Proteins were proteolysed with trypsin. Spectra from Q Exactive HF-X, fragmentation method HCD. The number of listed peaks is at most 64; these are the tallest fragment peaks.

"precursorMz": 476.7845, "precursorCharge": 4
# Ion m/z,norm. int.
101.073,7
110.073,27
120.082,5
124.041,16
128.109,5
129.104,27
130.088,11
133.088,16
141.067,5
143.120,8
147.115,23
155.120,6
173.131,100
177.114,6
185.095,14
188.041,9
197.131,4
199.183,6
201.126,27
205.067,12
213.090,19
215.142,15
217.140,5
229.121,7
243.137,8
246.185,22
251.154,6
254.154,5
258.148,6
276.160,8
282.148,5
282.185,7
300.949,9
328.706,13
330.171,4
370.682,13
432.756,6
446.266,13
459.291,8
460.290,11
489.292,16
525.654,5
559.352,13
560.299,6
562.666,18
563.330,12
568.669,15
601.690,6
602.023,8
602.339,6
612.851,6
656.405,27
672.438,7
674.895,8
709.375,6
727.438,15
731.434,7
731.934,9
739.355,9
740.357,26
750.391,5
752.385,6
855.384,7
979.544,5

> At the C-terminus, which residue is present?
Lysine (K)

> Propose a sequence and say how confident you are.
TVEILKQDLHAPLAVEK
Posterior probability: 0.99
Other contenders: none

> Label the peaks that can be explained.
101.073 is immonium Q; 110.073 is immonium H; 129.104 is y1-H2O; 130.088 is y1-NH3; 147.115 is y1; 173.131 is a2; 201.126 is b2; 215.142 is internal-EI-CO; 229.121 is internal-VE; 243.137 is internal-EI; 251.154 is internal-LH; 258.148 is y2-H2O; 276.160 is y2; 282.185 is internal-APL; 328.706 is y6(2+); 330.171 is b3; 432.756 is y8(2+); 446.266 is y4; 525.654 is y14(3+); 559.352 is y5; 568.669 is y15(3+); 601.690 is y16(3+); 602.023 is y16(3+) 13C; 656.405 is y6; 674.895 is y12(2+); 727.438 is y7; 731.434 is y13(2+); 731.934 is y13(2+) 13C